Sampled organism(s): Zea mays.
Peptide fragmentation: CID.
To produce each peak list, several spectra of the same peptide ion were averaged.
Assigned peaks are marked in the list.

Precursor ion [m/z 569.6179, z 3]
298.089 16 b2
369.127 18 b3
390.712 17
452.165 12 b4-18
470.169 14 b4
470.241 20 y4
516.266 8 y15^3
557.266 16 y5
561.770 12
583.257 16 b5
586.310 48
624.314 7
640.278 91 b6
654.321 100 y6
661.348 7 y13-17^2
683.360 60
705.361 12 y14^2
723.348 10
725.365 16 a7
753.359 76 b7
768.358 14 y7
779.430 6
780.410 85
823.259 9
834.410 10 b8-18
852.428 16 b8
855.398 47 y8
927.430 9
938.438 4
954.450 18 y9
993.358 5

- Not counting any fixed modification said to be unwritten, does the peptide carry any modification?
  Yes. Present: carbamidomethylation on C1.

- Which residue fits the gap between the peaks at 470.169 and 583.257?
  Taking the difference yields 113.088, in agreement with leucine or isoleucine (L/I), residue mass 113.084.

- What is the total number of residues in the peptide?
  It has 16 residues.

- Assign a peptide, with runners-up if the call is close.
  * C(+57.02)HATIGIVSNPSHGTR: 99%